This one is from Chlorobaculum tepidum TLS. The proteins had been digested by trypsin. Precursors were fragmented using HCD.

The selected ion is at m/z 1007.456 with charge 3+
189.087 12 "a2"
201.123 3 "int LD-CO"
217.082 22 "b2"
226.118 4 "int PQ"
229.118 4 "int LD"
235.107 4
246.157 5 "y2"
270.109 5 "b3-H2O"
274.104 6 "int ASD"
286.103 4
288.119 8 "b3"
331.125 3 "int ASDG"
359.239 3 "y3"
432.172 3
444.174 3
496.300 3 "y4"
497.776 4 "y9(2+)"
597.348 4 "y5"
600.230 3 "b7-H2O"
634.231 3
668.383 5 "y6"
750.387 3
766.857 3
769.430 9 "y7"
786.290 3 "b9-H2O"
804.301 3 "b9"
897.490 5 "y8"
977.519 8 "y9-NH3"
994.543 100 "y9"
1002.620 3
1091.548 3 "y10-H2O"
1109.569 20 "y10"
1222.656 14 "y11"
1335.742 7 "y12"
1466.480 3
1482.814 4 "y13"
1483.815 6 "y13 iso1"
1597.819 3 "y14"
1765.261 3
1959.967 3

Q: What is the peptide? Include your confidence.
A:
  SEASDGAGETSDASSADFLLDPQTATHLAR (confidence 0.90)

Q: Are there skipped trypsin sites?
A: Zero.

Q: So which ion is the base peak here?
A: Ion: y9. m/z: 994.543. Corresponds to the last 9 residues (PQTATHLAR), charge 1+.